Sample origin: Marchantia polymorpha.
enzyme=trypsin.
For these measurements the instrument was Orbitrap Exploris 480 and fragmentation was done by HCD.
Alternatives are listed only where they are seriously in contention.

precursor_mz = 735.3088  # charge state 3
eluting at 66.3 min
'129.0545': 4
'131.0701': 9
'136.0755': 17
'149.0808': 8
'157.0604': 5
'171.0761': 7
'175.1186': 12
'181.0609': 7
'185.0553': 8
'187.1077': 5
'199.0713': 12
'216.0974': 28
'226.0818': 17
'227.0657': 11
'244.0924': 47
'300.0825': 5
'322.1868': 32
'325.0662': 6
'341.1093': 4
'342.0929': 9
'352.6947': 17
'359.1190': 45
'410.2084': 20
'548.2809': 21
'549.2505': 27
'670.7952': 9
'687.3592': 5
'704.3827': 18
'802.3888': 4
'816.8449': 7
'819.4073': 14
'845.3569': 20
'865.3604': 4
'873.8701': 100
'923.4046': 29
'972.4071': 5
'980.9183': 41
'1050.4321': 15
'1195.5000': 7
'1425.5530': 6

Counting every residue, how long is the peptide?
The peptide has 18 residues.

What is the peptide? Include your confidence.
#1 NEDVGGYEQDYDDRPEFR [high, 99%]

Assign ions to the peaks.
y14^2+ at 873.8701 | b2 at 244.0924 | b3 at 359.1190 | y16^2+ at 980.9183 | y2 at 322.1868 | y15^2+ at 923.4046 | a2 at 216.0974 | y8^2+ at 549.2505 | y4 at 548.2809 | y6^2+ at 410.2084 | y13^2+ at 845.3569 | y5 at 704.3827 | b2-H2O at 226.0818 | y5^2+ at 352.6947 | Imm-Y at 136.0755 | y6 at 819.4073 | y1 at 175.1186 | b2-NH3 at 227.0657 | b3-NH3 at 342.0929 | y10^2+ at 670.7952 | y12^2+ at 816.8449 | y9-NH3 at 1195.5000 | y16-NH3^2+ at 972.4071 | y5-NH3 at 687.3592 | b3-H2O at 341.1093 | y14-NH3^2+ at 865.3604 | y6-NH3 at 802.3888